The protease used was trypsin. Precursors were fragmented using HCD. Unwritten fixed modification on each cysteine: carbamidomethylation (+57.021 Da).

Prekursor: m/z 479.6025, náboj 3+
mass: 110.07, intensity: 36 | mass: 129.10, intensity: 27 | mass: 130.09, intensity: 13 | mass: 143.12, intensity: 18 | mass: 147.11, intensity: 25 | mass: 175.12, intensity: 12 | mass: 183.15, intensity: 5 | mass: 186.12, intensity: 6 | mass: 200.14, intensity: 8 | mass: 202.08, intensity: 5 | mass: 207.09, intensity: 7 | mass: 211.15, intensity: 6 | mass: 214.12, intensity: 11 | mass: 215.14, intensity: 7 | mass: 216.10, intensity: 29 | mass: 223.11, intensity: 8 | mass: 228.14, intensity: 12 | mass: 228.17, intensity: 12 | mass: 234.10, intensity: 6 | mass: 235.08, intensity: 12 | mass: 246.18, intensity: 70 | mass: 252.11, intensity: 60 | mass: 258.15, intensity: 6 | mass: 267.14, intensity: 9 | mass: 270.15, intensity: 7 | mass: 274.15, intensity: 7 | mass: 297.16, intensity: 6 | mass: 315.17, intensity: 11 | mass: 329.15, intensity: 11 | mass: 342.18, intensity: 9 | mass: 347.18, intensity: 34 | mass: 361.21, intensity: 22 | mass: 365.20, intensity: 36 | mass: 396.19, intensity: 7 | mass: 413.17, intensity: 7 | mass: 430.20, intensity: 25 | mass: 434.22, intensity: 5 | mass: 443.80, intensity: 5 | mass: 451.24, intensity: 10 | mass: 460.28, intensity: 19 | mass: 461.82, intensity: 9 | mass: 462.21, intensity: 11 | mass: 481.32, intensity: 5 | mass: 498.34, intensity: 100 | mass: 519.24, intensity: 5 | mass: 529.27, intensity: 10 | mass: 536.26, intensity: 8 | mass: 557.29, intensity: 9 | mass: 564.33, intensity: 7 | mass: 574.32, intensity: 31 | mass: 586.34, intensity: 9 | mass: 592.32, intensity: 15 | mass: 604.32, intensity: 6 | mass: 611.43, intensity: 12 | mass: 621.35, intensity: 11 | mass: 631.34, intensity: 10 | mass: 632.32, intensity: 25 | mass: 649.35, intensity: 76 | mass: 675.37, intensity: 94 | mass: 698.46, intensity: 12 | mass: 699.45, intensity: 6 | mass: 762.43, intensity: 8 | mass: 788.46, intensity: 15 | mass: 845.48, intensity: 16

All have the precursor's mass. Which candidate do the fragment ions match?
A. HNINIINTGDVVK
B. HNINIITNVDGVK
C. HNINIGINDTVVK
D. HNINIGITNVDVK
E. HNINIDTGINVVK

Selected: D, HNINIGITNVDVK. A count of matched b and y ions gives 7 for A, 7 for B, 10 for C, 13 for D and 6 for E.

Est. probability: 0.99
Peak annotations:
  110.07 imm. H
  129.10 y1-H2O
  130.09 y1-NH3
  147.11 y1
  186.12 int NV-CO
  200.14 int NI-CO
  214.12 int NV
  215.14 int IT
  216.10 int TN
  228.14 int NI
  228.17 y2-H2O
  234.10 b2-H2O
  235.08 b2-NH3
  246.18 y2
  252.11 b2
  297.16 int TNV-H2O
  315.17 int TNV
  329.15 int NVD
  342.18 int NIN
  347.18 b3-H2O
  361.21 y3
  365.20 b3
  430.20 int TNVD
  460.28 y4
  462.21 b4-NH3
  557.29 y5-NH3
  564.33 a5
  574.32 y5
  592.32 b5
  621.35 a6
  631.34 b6-H2O
  632.32 b6-NH3
  649.35 b6
  675.37 y6
  762.43 b7
  788.46 y7
  845.48 y8